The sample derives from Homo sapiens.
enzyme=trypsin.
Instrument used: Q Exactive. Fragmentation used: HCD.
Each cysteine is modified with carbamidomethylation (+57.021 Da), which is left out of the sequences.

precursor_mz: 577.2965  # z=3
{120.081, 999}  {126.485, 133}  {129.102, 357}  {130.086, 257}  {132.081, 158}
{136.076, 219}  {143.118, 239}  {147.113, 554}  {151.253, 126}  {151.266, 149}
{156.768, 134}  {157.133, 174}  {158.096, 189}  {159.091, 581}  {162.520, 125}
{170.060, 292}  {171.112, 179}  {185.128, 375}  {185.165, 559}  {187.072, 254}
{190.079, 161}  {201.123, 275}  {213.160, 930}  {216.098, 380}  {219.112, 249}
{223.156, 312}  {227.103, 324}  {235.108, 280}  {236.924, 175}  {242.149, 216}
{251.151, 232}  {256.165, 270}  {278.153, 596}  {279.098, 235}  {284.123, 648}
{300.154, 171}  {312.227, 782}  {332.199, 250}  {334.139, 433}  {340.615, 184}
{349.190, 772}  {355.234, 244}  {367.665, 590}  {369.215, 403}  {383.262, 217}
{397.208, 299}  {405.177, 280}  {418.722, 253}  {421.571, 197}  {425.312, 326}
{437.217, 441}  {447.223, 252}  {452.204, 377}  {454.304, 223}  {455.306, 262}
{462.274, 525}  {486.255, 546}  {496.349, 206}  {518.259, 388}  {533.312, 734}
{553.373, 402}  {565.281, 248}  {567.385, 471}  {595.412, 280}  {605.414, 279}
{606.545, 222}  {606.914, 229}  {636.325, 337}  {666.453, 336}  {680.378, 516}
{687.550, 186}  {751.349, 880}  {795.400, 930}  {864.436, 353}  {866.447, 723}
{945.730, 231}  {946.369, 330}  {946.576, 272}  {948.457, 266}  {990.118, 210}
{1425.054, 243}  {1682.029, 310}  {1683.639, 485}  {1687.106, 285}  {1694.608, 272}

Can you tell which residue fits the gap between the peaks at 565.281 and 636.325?
Between the peaks lies a gap of 71.044, matching alanine (A), for which the residue mass is 71.037.

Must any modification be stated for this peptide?
No modification to report.

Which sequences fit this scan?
{"WQHLADLADFALAMK": "99%"}

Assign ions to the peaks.
120.08 imm. F
795.40 y(7)
751.35 b(6)
349.19 y(3)
533.31 y(5)
866.45 y(8)
278.15 y(2)
367.67 b(6)-NH3^2
159.09 imm. W
147.11 y(1)
462.27 y(4)
680.38 y(6)
437.22 int(HLAD)
334.14 int(ADF)
452.20 b(3)
129.10 y(1)-H2O
864.44 b(7)
636.33 b(5)
405.18 int(ADFA)
256.17 int(ALA)
130.09 y(1)-NH3
447.22 int(LADF)
332.20 int(FAL)
565.28 b(4)
300.15 int(LAD)

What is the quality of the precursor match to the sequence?
The error is +1.1 ppm relative to the theoretical m/z of 577.2959.

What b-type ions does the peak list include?
b3, b4, b5, b6 and b7.

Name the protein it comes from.
Adenylate cyclase type 3 (ADCY3, O60266), residues 1010 to 1024.

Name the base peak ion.
Peak m/z 120.081 -> imm. F: the immonium ion of phenylalanine.